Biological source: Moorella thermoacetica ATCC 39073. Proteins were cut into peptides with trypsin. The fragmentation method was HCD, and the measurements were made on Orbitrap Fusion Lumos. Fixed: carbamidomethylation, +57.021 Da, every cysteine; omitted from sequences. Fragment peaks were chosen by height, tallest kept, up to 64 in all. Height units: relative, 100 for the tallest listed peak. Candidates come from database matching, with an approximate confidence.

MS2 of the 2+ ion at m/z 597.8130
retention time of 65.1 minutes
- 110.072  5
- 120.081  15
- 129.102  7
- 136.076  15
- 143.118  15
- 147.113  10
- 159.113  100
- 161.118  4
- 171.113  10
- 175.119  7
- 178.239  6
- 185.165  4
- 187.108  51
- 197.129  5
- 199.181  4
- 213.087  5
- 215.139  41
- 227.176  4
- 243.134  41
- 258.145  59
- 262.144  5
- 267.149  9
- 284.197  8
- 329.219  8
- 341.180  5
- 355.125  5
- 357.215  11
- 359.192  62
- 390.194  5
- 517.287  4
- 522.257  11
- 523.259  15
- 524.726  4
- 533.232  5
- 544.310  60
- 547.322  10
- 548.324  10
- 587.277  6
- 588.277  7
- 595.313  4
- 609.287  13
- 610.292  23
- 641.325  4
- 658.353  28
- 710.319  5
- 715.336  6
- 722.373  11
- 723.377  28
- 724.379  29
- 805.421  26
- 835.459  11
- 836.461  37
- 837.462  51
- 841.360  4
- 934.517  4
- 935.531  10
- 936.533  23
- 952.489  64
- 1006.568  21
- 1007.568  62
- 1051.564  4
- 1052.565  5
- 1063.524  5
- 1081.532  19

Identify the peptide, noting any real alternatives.
IEFFNPGGSVK 0.99

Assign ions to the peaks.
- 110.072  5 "none"
- 120.081  15 "imm. F"
- 129.102  7 "y1-H2O"
- 136.076  15 "none"
- 143.118  15 "none"
- 147.113  10 "y1"
- 159.113  100 "none"
- 161.118  4 "none"
- 171.113  10 "none"
- 175.119  7 "none"
- 178.239  6 "none"
- 185.165  4 "none"
- 187.108  51 "none"
- 197.129  5 "none"
- 199.181  4 "none"
- 213.087  5 "none"
- 215.139  41 "a2"
- 227.176  4 "none"
- 243.134  41 "b2"
- 258.145  59 "none"
- 262.144  5 "none"
- 267.149  9 "none"
- 284.197  8 "none"
- 329.219  8 "none"
- 341.180  5 "none"
- 355.125  5 "none"
- 357.215  11 "none"
- 359.192  62 "none"
- 390.194  5 "none"
- 517.287  4 "none"
- 522.257  11 "none"
- 523.259  15 "none"
- 524.726  4 "none"
- 533.232  5 "none"
- 544.310  60 "y6"
- 547.322  10 "none"
- 548.324  10 "none"
- 587.277  6 "none"
- 588.277  7 "none"
- 595.313  4 "none"
- 609.287  13 "none"
- 610.292  23 "none"
- 641.325  4 "y7-NH3"
- 658.353  28 "y7"
- 710.319  5 "none"
- 715.336  6 "none"
- 722.373  11 "none"
- 723.377  28 "none"
- 724.379  29 "none"
- 805.421  26 "y8"
- 835.459  11 "none"
- 836.461  37 "none"
- 837.462  51 "none"
- 841.360  4 "none"
- 934.517  4 "none"
- 935.531  10 "none"
- 936.533  23 "none"
- 952.489  64 "y9"
- 1006.568  21 "none"
- 1007.568  62 "none"
- 1051.564  4 "none"
- 1052.565  5 "none"
- 1063.524  5 "y10-H2O"
- 1081.532  19 "y10"
Further peaks fit a co-eluting peptide: SVAVLLSYPDK (2+, m/z 596.34): b2 187.108, b3 258.145, b4 357.215, y3 359.192, y4 522.257, y5 609.287, y6 722.373, y7 835.459